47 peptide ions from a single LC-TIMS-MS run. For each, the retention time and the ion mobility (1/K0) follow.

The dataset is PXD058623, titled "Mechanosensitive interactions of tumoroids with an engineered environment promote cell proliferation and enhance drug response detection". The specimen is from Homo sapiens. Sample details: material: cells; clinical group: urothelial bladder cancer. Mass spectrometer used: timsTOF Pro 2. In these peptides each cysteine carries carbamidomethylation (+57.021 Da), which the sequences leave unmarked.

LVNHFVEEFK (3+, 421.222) RT 23.6 min; 1/K0 = 0.756
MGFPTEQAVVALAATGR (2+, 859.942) RT 38.9 min; 1/K0 = 1.053
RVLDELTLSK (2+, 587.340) RT 22.0 min; 1/K0 = 0.886
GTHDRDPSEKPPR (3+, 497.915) RT 5.1 min; 1/K0 = 0.788
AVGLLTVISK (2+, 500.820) RT 33.6 min; 1/K0 = 0.806
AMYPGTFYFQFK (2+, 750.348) RT 38.2 min; 1/K0 = 1.010
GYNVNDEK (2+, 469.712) RT 7.4 min; 1/K0 = 0.782
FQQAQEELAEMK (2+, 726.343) RT 21.8 min; 1/K0 = 0.995
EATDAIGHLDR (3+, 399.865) RT 14.0 min; 1/K0 = 0.760
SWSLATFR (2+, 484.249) RT 32.2 min; 1/K0 = 0.795
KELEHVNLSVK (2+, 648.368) RT 13.3 min; 1/K0 = 0.914
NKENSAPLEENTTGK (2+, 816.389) RT 7.9 min; 1/K0 = 0.993
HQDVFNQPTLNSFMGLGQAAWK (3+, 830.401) RT 38.9 min; 1/K0 = 1.010
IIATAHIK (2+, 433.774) RT 10.1 min; 1/K0 = 0.805
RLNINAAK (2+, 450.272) RT 8.6 min; 1/K0 = 0.796
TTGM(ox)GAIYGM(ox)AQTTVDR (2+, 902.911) RT 17.2 min; 1/K0 = 1.067
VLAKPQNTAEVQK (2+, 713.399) RT 8.3 min; 1/K0 = 0.983
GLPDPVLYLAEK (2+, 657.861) RT 38.2 min; 1/K0 = 0.932
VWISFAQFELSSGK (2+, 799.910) RT 40.7 min; 1/K0 = 1.022
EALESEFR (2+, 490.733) RT 18.6 min; 1/K0 = 0.805
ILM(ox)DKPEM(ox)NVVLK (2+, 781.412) RT 17.2 min; 1/K0 = 1.062
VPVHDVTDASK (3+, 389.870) RT 8.2 min; 1/K0 = 0.755
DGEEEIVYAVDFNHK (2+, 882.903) RT 31.2 min; 1/K0 = 1.122
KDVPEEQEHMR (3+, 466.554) RT 6.4 min; 1/K0 = 0.760
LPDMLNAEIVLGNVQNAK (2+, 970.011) RT 39.8 min; 1/K0 = 1.140
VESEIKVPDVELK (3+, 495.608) RT 27.3 min; 1/K0 = 0.766
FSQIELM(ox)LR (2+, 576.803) RT 30.7 min; 1/K0 = 0.869
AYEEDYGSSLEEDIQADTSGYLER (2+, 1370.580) RT 37.6 min; 1/K0 = 1.237
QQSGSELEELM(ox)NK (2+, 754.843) RT 18.1 min; 1/K0 = 0.966
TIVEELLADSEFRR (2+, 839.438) RT 38.1 min; 1/K0 = 1.096
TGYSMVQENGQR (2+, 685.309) RT 12.9 min; 1/K0 = 0.914
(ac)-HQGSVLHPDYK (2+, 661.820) RT 10.1 min; 1/K0 = 0.936
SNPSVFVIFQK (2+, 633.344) RT 36.0 min; 1/K0 = 0.903
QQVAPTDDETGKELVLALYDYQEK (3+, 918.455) RT 36.8 min; 1/K0 = 1.086
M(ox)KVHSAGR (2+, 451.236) RT 6.8 min; 1/K0 = 0.785
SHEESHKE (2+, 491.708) RT 2.3 min; 1/K0 = 0.760
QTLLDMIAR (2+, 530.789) RT 36.7 min; 1/K0 = 0.849
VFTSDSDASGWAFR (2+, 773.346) RT 30.9 min; 1/K0 = 0.990
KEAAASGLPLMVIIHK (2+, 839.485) RT 32.3 min; 1/K0 = 1.048
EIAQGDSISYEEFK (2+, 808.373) RT 25.8 min; 1/K0 = 1.021
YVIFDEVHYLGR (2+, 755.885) RT 33.5 min; 1/K0 = 1.027
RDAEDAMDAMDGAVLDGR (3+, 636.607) RT 29.0 min; 1/K0 = 0.896
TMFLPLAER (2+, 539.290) RT 33.9 min; 1/K0 = 0.830
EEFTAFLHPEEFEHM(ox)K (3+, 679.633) RT 31.8 min; 1/K0 = 0.886
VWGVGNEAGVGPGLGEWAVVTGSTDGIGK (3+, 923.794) RT 41.3 min; 1/K0 = 1.080
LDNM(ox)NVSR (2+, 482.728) RT 6.4 min; 1/K0 = 0.780
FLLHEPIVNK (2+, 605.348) RT 23.7 min; 1/K0 = 0.930